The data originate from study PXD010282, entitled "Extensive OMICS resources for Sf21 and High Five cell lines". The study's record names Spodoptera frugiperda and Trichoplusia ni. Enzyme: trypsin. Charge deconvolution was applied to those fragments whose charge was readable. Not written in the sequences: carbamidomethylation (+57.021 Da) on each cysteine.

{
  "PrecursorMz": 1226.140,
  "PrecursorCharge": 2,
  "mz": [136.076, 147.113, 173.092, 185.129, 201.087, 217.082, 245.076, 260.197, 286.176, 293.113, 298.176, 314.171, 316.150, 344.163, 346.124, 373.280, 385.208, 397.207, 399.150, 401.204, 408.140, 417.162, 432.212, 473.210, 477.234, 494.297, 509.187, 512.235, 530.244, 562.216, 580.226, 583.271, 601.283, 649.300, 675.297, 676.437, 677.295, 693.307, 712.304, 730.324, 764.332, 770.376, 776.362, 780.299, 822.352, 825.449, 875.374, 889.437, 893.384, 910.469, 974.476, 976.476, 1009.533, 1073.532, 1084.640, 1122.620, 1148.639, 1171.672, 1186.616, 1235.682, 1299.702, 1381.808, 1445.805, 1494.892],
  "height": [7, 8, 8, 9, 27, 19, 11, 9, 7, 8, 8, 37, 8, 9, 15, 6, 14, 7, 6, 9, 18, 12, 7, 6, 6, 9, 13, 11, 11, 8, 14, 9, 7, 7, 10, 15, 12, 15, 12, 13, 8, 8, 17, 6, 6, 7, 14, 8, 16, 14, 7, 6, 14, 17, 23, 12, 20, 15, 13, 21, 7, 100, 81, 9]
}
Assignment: AELATDEYIPLSPVM(+15.99)EGFVILK (99%)
Modifications: oxidation on M15
Molecular formula: C113H179N23O35S
Matched intensity: 61%
Backbone bonds with an ion: 12 of 21
Stretches of unproven order: A1-E2, T5-D6, P10-S12, P13-E16, G17-V19
Explained peaks:
136.076: immonium Y
147.113: y1
173.092: a2
201.087: b2
260.197: y2
286.176: a3
298.176: int PLS
314.171: b3
344.163: int PVM(+15.99)
346.124: int TDE
373.280: y3
385.208: b4
401.204: int LATD
408.140: int DEY
417.162: int ATDE
494.297: int PLSPV
509.187: int TDEY
583.271: b6-H2O
601.283: b6
676.437: y6
677.295: int PVM(+15.99)EGF
730.324: b7
875.374: b8-H2O
893.384: b8
1084.640: y10-CH4SO
1148.639: y10
1171.672: y11-CH4SO
1381.808: y13-CH4SO
1445.805: y13
1494.892: y14-CH4SO